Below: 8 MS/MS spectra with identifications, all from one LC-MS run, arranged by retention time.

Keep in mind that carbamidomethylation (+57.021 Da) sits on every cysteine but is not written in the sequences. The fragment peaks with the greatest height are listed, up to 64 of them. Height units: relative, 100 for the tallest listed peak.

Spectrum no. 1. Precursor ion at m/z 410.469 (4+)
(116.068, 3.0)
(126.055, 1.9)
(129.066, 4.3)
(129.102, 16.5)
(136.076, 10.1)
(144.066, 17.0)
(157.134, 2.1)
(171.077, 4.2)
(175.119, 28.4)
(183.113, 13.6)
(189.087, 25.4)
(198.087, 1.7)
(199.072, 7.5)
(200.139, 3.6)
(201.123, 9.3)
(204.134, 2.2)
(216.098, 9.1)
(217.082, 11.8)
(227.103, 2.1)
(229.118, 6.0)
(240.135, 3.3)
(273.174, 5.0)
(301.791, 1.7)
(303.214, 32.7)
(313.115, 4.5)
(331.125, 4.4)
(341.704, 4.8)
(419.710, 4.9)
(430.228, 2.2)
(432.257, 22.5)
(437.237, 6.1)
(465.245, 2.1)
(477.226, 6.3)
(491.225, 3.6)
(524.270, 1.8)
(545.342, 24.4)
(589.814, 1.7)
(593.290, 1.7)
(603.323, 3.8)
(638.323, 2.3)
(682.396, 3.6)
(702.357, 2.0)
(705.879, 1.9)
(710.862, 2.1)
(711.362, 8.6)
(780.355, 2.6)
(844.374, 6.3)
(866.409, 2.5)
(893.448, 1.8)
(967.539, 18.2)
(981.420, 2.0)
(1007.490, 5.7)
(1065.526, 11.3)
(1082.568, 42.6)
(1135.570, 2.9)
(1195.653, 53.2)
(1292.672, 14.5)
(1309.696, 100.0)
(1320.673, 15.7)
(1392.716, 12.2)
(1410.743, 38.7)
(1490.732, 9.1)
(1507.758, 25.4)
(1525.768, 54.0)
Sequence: LDTNIDREHIEKR
Estimated probability: 99%
Runners-up: -
Molecular formula: C68H115N23O24; Intensity explained: 74%; Bonds covered: 11 of 12; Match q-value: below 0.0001
Annotation: y1+ (175.119), internal DT-CO (189.087), internal TN-H2O (198.087), internal DT-H2O (199.072), a2+ (201.123), internal TN (216.098), internal DT (217.082), b2+ (229.118), y4++ (273.174), y2+ (303.214), internal DTN-H2O (313.115), internal DTN (331.125), y5++ (341.704), y3+ (432.257), y10+++ (437.237), y4+ (545.342), y9-NH3++ (589.814), y5+ (682.396), y11++ (705.879), y7+ (967.539), y8+ (1082.568), y9+ (1195.653), y10-NH3+ (1292.672), y10+ (1309.696), y11+ (1410.743), y12-H2O+ (1507.758), y12+ (1525.768)

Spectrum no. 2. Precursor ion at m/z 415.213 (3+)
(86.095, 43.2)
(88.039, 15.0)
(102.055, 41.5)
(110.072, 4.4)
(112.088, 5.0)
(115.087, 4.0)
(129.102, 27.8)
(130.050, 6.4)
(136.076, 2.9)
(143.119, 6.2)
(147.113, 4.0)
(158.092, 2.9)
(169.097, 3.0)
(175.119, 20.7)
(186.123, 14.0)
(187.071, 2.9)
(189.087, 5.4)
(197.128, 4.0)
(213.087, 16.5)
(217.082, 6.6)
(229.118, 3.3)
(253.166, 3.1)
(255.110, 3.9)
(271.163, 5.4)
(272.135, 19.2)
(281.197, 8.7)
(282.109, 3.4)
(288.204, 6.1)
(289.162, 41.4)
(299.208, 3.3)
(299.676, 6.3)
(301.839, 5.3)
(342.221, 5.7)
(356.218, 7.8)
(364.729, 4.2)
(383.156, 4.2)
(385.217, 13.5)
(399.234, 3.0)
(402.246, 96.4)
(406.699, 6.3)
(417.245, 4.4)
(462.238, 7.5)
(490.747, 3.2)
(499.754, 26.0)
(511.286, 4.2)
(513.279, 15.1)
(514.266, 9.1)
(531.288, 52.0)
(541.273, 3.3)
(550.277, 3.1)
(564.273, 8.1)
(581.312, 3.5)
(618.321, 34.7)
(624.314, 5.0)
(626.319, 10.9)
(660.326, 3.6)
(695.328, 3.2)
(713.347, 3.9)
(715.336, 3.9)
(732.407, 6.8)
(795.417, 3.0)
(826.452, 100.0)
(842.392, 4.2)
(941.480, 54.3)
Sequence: GKLDPDSELNR
Estimated probability: 99%
Runners-up: -
Molecular formula: C51H86N16O20; Intensity explained: 59%; Bonds covered: 8 of 10; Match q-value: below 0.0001
Annotation: L/I immonium (86.095), D immonium (88.039), E immonium (102.055), R-NH3 immonium (112.088), y1-NH3+ (158.092), b2-NH3+ (169.097), y1+ (175.119), b2+ (186.123), internal SE-CO (189.087), internal DP (213.087), internal SE (217.082), internal LD (229.118), y2-NH3+ (272.135), b3-H2O+ (281.197), y2+ (289.162), b3+ (299.208), y3-NH3+ (385.217), y3+ (402.246), y7-H2O++ (406.699), b5+ (511.286), y4-H2O+ (513.279), y4-NH3+ (514.266), y4+ (531.288), y5+ (618.321), b6+ (626.319), b7+ (713.347), y6-H2O+ (715.336), b8+ (842.392)

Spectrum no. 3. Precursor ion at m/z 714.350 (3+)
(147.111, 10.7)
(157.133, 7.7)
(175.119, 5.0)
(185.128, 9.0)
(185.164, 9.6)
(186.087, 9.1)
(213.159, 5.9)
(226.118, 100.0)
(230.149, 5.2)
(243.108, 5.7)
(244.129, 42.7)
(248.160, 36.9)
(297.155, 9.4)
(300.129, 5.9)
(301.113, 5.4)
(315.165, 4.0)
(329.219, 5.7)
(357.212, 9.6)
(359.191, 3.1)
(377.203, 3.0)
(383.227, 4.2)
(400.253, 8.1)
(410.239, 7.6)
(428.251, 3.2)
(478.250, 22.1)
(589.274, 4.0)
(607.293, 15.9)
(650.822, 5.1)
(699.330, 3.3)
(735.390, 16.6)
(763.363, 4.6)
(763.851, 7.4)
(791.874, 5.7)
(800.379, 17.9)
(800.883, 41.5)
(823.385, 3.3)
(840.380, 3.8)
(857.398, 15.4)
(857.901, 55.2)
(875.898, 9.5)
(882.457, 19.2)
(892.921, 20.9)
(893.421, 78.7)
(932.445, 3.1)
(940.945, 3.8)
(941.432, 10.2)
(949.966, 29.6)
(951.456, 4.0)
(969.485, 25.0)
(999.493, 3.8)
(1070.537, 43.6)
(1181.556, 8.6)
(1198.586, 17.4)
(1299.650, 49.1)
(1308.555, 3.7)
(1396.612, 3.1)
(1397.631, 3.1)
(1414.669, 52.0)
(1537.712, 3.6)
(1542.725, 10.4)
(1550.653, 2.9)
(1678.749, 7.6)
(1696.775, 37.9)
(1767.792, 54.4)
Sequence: GSVLANGQDTQTSFKETETK
Estimated probability: 99%
Runners-up: -
Molecular formula: C89H145N25O36; Intensity explained: 71%; Bonds covered: 17 of 19; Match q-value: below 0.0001
Annotation: y1+ (147.111), internal LA-CO (157.133), internal LA (185.128), internal VL-CO (185.164), internal AN (186.087), internal VL (213.159), b3-H2O+ (226.118), y2-H2O+ (230.149), internal ANG (243.108), b3+ (244.129), y2+ (248.160), internal NGQ (300.129), internal GQD (301.113), a4+ (329.219), b4+ (357.212), y3-H2O+ (359.191), y3+ (377.203), a5+ (400.253), b5-H2O+ (410.239), b5+ (428.251), y4+ (478.250), y5+ (607.293), y12-NH3++ (699.330), y6+ (735.390), y13-NH3++ (763.363), y14-NH3++ (791.874), y14++ (800.379), b16-H2O++ (823.385), y15++ (857.398), y7+ (882.457), y16++ (892.921), y17-NH3++ (940.945), y8+ (969.485), y9+ (1070.537), y10-NH3+ (1181.556), y10+ (1198.586), y11+ (1299.650), y12-NH3+ (1397.631), y12+ (1414.669), y13+ (1542.725), y15-NH3+ (1696.775), y16-NH3+ (1767.792)

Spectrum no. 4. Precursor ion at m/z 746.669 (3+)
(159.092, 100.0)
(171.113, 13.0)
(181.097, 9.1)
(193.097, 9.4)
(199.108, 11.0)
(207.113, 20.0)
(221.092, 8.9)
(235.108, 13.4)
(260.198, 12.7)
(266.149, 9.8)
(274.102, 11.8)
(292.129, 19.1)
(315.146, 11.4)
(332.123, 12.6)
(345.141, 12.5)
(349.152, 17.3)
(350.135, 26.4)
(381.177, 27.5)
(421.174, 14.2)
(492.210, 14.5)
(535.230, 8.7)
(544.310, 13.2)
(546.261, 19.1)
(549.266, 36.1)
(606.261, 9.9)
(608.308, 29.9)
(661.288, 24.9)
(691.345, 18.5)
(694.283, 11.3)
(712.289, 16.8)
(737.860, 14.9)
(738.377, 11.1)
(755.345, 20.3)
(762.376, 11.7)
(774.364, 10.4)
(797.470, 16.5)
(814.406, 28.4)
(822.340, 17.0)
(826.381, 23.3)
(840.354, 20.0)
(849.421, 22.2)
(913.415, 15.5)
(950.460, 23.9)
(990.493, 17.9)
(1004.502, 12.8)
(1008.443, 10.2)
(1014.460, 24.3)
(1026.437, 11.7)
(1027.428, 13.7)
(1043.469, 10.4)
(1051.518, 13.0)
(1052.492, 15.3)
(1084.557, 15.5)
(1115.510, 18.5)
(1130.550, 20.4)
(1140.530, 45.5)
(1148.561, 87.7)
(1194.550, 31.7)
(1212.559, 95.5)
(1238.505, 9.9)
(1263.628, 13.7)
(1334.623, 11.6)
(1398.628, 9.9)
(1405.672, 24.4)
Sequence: FSDAAGYQWPTTSAM(ox)GSGM(ox)KL
Estimated probability: 99%
Runners-up: -
Molecular formula: C97H144N24O33S2; Intensity explained: 66%; Bonds covered: 14 of 20; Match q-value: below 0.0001
Annotation: W immonium (159.092), internal PT-CO (171.113), internal PT-H2O (181.097), internal GY-CO (193.097), internal PT (199.108), a2+ (207.113), internal GY (221.092), b2+ (235.108), y2+ (260.198), internal SDA (274.102), internal YQ (292.129), internal QW (315.146), b3-H2O+ (332.123), internal SDAA (345.141), internal GYQ (349.152), b3+ (350.135), b4+ (421.174), b5+ (492.210), internal GYQW (535.230), y6-CH4SO+ (544.310), y6+ (608.308), y7-CH4SO+ (691.345), b7-H2O+ (694.283), b7+ (712.289), y7+ (755.345), b8-H2O+ (822.340), y8+ (826.381), b8+ (840.354), y9-CH4SO+ (849.421), y9+ (913.415), y10-CH4SO+ (950.460), y10+ (1014.460), b9+ (1026.437), y11-CH4SO+ (1051.518), y11+ (1115.510), y12-CH4SO+ (1148.561), y12-H2O+ (1194.550), y12+ (1212.559), y13+ (1398.628)

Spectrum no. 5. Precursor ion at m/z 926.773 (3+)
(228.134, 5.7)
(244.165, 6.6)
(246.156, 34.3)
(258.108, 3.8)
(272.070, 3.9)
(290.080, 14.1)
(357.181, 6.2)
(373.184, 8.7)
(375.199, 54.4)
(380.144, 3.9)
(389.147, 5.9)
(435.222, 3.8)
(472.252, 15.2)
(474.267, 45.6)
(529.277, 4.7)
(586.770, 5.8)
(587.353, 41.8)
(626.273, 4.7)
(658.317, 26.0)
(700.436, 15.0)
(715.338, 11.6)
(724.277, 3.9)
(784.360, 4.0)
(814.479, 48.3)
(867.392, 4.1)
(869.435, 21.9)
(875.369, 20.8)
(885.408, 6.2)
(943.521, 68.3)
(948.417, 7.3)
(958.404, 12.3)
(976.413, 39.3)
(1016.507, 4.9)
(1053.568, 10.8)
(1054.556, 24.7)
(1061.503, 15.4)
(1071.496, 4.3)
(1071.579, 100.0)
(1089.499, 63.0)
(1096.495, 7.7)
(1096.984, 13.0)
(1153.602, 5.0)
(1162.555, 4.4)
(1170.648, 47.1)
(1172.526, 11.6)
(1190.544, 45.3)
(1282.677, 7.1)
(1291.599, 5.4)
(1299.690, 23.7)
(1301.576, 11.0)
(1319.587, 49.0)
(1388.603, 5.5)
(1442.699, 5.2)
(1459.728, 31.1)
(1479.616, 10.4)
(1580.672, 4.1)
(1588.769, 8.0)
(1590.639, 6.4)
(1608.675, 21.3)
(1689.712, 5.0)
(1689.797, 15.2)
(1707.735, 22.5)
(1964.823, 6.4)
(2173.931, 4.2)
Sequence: RSEVGEGCTLTECEVQENLLVEAR
Estimated probability: 99%
Runners-up: -
Molecular formula: C112H188N34O44S2; Intensity explained: 92%; Bonds covered: 20 of 23; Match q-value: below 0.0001
Annotation: internal VQ (228.134), y2+ (246.156), internal QE (258.108), internal EC-H2O (272.070), internal EC (290.080), b3+ (373.184), y3+ (375.199), internal CEV (389.147), b4+ (472.252), y4+ (474.267), b5+ (529.277), b11-H2O++ (586.770), y5+ (587.353), b6+ (658.317), y6+ (700.436), b7+ (715.338), y7+ (814.479), b8+ (875.369), y8+ (943.521), a9+ (948.417), b9-H2O+ (958.404), b9+ (976.413), y9-H2O+ (1053.568), y9-NH3+ (1054.556), a10+ (1061.503), b10-H2O+ (1071.496), y9+ (1071.579), b10+ (1089.499), b19++ (1096.495), a11+ (1162.555), y10+ (1170.648), b11-H2O+ (1172.526), b11+ (1190.544), y11-NH3+ (1282.677), a12+ (1291.599), y11+ (1299.690), b12-H2O+ (1301.576), b12+ (1319.587), y12-NH3+ (1442.699), y12+ (1459.728), b13+ (1479.616), a14+ (1580.672), y13+ (1588.769), b14-H2O+ (1590.639), b14+ (1608.675), b15-H2O+ (1689.712), y14+ (1689.797), b15+ (1707.735), b17+ (1964.823), b19-H2O+ (2173.931)

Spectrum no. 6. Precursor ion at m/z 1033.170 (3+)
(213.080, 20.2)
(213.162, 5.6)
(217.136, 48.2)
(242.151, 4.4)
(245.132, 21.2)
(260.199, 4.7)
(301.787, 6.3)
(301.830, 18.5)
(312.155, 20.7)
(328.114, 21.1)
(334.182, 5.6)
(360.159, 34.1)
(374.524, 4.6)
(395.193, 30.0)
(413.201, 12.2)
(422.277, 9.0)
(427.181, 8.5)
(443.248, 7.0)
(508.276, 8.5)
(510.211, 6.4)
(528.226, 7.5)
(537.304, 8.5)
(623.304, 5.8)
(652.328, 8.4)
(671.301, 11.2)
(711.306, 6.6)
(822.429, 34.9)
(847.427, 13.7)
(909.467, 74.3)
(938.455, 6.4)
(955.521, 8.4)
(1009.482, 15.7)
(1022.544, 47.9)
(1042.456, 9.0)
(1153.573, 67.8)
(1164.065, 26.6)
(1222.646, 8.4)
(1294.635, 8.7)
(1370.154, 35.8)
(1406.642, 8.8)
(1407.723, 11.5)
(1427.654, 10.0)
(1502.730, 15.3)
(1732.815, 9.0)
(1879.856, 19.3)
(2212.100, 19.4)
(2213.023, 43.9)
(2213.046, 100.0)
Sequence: LMDPDVTIPVHFDDYSVMLSGLDDFKK
Estimated probability: 99%
Runners-up: -
Molecular formula: C140H213N31O44S2; Intensity explained: 62%; Bonds covered: 14 of 26; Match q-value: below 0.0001
Annotation: a2+ (217.136), b2+ (245.132), internal PDV (312.155), internal DPD (328.114), b3+ (360.159), internal PDVT (413.201), y3+ (422.277), internal DPDV (427.181), y4+ (537.304), y5+ (652.328), b6+ (671.301), internal PVHFDD (711.306), y7+ (822.429), y8+ (909.467), y9+ (1022.544), y10+ (1153.573), y13+ (1502.730), y15+ (1732.815), y16+ (1879.856), y19+ (2213.046)

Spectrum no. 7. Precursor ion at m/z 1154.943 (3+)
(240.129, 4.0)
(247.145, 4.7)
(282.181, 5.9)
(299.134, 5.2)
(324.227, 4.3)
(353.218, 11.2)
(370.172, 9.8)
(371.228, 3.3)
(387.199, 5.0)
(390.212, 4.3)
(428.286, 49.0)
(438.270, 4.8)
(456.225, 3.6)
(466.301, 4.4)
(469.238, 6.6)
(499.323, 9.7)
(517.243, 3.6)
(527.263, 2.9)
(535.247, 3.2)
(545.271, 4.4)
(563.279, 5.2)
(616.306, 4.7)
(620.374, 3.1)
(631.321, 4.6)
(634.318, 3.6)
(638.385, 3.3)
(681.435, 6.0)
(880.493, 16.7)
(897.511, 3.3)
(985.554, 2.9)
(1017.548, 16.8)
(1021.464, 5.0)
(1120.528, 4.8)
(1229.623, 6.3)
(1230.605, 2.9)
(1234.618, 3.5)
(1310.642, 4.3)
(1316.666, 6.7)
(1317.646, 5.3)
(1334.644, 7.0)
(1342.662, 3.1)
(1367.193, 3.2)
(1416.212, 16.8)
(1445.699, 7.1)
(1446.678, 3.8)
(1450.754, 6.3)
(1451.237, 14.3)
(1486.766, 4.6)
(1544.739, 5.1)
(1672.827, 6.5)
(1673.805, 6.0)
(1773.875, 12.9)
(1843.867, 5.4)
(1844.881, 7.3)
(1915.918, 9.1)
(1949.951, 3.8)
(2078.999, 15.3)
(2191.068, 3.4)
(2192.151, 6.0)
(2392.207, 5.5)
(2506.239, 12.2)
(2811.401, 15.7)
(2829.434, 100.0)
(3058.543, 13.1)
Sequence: VFSASAAPLLNSIIYAATGAVESPDHPGHSILEK
Estimated probability: 90%
Runners-up: -
Molecular formula: C156H244N40O49; Intensity explained: 55%; Bonds covered: 16 of 33; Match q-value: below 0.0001
Annotation: b2+ (247.145), internal APL (282.181), internal PLL (324.227), internal AAPL (353.218), y3-H2O+ (371.228), b4-H2O+ (387.199), internal PLLN (438.270), b6-H2O+ (545.271), b6+ (563.279), b7-H2O+ (616.306), b7+ (634.318), internal PLLNSI (638.385), y8+ (880.493), y9+ (1017.548), y11+ (1229.623), y12+ (1316.666), y13+ (1445.699), y28++ (1450.754), y16+ (1672.827), y17+ (1773.875), y18+ (1844.881), y19+ (1915.918), y20+ (2078.999), y23+ (2392.207), y24+ (2506.239), y27+ (2829.434), y30+ (3058.543)

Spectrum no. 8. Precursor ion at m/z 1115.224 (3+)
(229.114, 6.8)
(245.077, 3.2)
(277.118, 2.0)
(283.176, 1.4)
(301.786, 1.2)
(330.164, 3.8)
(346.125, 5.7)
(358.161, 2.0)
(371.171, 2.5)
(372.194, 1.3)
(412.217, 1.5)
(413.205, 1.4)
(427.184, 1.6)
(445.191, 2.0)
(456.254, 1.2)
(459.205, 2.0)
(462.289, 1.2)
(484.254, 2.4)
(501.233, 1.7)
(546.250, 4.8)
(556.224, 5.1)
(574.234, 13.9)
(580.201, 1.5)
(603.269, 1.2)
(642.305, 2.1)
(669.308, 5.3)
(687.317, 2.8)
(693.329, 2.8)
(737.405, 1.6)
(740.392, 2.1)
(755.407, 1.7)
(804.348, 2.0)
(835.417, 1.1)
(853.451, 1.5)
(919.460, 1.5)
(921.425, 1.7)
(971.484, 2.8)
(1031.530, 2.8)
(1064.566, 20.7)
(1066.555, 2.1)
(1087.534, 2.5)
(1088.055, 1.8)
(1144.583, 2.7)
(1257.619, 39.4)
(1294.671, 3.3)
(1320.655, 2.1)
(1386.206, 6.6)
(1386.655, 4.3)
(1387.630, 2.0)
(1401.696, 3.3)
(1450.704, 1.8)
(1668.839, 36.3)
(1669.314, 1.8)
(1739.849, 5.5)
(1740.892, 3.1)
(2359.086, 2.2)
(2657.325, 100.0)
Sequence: DLTDELPSWILSAYAPGKEPPEQLFGGEQR
Estimated probability: 90%
Runners-up: -
Molecular formula: C151H227N37O49; Intensity explained: 72%; Bonds covered: 10 of 29; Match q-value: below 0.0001
Annotation: internal DE (245.077), internal PGK (283.176), b3+ (330.164), internal TDE (346.125), internal DEL (358.161), internal PSW (371.171), internal PGKE (412.217), b4-H2O+ (427.184), b4+ (445.191), internal LTDE (459.205), internal LPSW (484.254), b5-H2O+ (556.224), b5+ (574.234), b6-H2O+ (669.308), b6+ (687.317), y6+ (693.329), y20++ (1087.534), y11+ (1257.619), y24-NH3++ (1320.655), y12+ (1386.655), y15+ (1668.839), y16+ (1739.849), y24+ (2657.325)

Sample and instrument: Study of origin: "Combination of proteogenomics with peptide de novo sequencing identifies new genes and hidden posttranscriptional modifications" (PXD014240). The sample derives from Sordaria macrospora. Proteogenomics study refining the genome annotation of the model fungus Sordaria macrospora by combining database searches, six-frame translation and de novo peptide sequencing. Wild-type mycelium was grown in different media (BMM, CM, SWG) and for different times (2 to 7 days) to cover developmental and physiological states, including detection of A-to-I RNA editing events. Sample details: strain: R19027 (wild type); genotype: wild type; genome: PRJNA391581; material: mycelium; time: 7 days; medium: BMM liquid medium; method: trypsin digestion, pH 8. The peptides result from digestion with trypsin.